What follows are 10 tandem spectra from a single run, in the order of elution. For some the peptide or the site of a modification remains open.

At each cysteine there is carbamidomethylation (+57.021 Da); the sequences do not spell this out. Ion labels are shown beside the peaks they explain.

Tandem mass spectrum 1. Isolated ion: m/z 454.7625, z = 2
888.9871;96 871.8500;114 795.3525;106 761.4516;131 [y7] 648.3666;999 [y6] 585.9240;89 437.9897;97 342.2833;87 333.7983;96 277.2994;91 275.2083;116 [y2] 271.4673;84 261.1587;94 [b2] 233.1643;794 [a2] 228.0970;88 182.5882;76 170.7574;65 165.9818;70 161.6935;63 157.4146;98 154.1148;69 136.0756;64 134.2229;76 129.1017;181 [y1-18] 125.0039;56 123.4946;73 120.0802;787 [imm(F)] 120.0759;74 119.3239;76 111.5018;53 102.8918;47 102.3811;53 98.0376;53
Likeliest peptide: FLSGTQKK (0.45) or other (0.55)

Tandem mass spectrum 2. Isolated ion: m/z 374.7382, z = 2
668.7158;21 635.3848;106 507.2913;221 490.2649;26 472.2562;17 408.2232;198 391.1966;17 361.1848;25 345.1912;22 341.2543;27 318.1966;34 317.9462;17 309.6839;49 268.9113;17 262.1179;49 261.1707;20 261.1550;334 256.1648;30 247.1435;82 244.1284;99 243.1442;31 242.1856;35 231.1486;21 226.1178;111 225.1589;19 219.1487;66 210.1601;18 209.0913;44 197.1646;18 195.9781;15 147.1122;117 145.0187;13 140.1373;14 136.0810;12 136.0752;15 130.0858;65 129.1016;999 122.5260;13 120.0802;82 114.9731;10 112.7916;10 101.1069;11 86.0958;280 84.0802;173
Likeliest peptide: unassigned

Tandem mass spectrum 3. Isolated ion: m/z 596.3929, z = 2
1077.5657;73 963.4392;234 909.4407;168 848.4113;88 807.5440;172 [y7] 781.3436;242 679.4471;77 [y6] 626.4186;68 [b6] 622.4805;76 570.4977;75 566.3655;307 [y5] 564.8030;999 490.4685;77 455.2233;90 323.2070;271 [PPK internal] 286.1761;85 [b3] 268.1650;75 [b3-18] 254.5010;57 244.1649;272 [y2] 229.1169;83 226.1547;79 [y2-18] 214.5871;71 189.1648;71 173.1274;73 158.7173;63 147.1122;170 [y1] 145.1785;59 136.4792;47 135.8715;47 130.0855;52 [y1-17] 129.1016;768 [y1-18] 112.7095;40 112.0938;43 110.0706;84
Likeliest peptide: IATVKLPPKPK (0.98)
Formula: C57H102N14O13
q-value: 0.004

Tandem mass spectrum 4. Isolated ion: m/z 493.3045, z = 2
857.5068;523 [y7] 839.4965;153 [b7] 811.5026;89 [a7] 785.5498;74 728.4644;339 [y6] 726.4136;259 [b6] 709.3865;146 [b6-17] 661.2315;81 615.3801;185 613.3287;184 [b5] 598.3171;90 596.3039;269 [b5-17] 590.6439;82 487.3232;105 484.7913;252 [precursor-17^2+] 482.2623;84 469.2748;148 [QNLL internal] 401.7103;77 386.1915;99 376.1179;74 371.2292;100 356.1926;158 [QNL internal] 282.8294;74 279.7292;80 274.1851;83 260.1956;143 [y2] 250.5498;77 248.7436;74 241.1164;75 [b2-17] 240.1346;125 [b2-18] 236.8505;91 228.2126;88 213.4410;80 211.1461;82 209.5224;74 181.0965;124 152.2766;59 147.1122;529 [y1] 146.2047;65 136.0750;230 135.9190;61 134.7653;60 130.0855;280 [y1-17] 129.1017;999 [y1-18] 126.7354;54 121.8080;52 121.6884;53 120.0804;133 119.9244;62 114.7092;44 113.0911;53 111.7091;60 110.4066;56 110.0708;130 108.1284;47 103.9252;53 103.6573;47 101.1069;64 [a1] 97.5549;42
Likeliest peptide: KEQNLLLK (0.90)
Formula: C44H80N12O13
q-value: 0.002

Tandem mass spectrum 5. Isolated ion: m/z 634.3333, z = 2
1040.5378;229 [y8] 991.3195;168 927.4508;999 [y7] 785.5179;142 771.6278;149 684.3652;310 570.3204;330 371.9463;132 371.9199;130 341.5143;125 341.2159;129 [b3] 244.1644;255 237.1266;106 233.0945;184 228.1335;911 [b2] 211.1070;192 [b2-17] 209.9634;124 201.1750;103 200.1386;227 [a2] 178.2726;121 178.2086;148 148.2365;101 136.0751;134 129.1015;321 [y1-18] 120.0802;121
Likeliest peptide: LNIKHEEQEK (0.35) or other (0.65)

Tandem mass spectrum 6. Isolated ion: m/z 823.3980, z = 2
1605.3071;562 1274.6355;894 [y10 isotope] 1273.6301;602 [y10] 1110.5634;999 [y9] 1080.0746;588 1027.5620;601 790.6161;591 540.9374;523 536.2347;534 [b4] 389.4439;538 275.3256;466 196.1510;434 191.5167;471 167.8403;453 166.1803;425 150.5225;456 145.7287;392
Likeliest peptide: DEKYSVDEKEYIK (0.60) or other (0.40)

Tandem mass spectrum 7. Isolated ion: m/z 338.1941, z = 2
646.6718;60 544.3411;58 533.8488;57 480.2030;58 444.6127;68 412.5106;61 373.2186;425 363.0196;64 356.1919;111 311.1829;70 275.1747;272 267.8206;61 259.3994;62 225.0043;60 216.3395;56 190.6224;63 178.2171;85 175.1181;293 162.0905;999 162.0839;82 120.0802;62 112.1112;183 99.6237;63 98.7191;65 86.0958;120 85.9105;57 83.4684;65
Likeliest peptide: unidentified

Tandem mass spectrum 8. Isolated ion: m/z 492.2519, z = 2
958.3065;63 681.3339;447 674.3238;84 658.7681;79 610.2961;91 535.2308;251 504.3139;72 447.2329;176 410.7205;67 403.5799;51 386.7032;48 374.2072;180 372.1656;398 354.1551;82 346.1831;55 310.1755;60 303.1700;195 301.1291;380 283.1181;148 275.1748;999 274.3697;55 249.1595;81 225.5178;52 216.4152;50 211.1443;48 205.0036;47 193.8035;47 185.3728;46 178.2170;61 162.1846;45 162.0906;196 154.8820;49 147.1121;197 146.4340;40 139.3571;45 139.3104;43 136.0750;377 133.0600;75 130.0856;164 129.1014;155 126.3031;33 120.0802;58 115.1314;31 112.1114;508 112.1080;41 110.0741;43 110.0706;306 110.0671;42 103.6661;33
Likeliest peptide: no confident match

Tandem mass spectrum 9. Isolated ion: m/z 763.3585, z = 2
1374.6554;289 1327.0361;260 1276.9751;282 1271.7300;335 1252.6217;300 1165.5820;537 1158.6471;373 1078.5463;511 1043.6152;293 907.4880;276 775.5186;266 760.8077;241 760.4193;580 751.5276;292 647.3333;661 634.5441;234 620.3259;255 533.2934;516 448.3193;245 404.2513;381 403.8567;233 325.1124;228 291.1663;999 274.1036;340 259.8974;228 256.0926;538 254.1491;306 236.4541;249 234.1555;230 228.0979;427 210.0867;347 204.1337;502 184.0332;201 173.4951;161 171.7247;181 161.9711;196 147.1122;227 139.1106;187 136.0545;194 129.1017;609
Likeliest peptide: unidentified

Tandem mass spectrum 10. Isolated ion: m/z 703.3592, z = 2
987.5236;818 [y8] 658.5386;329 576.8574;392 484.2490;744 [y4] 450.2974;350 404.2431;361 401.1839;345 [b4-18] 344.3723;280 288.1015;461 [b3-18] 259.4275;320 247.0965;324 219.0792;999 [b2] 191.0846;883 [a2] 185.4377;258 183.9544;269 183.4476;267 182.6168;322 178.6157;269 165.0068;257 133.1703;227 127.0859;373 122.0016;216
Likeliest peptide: M(+15.99)ASIINYIHSQL (0.85) or other (0.15)
Formula: C62H100N16O19S
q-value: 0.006

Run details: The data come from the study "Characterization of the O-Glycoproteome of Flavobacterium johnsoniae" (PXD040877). The sample material stems from Flavobacterium johnsoniae UW101. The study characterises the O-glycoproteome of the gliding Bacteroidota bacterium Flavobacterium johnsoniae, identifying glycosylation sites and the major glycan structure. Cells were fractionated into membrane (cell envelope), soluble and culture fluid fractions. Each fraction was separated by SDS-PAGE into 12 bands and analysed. The proteins had been digested by trypsin. MS used: Orbitrap Fusion Lumos.